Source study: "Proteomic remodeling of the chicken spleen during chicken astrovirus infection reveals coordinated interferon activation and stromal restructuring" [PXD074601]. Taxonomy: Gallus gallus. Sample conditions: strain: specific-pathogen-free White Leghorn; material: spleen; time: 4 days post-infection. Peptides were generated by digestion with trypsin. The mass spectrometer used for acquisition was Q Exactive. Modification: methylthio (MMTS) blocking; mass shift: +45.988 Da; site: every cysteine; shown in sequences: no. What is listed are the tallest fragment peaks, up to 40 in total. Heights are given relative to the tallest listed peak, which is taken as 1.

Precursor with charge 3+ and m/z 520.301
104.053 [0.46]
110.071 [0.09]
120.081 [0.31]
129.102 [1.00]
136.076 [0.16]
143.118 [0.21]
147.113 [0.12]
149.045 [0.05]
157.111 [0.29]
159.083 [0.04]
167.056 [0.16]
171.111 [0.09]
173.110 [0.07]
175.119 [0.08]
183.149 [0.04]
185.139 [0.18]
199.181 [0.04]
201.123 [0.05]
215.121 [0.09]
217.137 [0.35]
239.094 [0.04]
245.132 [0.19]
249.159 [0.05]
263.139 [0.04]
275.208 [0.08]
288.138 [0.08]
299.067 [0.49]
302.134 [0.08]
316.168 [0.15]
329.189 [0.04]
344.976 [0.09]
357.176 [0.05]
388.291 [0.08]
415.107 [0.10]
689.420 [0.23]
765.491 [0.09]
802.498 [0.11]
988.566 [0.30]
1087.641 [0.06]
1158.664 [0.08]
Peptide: GVMLAVDAITAELKK
Confidence in the match: 99%
Competing matches: -
PTMs: none; Molecular formula: C69H123N17O21S; Share of listed intensity explained: 54%; From protein: 60 kDa heat shock protein, mitochondrial (HSPD1, Q5ZL72); Residues: 143-157; Protein's organism: Gallus gallus; Observed mass: 1557.881 Da
Labelled peaks: y1 (147.113), y2 (275.208), y3 (388.291), y6 (689.420), y7 (802.498), y9 (988.566), y10 (1087.641), y11 (1158.664), b3 (288.138), a2 (129.102), internal ML-CO (217.137), internal ML (245.132), internal TAE (302.134), internal MLA (316.168), internal AVDA (357.176), imm. M (104.053)